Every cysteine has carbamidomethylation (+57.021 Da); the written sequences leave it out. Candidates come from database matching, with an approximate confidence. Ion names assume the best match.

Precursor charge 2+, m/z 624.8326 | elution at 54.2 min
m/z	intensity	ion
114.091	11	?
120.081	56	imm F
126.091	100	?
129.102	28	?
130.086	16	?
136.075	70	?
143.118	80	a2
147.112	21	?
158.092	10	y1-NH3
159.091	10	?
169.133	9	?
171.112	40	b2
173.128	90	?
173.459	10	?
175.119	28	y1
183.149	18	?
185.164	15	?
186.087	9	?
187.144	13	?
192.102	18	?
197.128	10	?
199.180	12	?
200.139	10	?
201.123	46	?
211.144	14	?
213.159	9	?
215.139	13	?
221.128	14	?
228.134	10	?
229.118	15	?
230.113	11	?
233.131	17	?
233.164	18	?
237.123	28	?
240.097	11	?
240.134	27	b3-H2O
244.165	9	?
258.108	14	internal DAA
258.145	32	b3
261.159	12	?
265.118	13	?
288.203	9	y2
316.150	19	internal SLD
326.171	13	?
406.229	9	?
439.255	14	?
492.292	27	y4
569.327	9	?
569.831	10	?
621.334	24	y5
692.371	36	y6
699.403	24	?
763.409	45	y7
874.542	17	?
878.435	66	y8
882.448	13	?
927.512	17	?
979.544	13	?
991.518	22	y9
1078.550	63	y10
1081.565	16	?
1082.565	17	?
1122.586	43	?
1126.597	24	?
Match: AVSLDAAEGFIR (prob. 99%)
PTMs: none; Calculated monoisotopic mass: 1247.6510 Da; Precursor mass error: -0.3 ppm; Backbone bonds with an ion: 9 of 11; Residues whose order the peaks leave open: A1-V2, G9-F10

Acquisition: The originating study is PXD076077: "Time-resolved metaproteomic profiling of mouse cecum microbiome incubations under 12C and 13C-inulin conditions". Digest: trypsin. The fragmentation method was HCD, and the measurements were made on Orbitrap Fusion.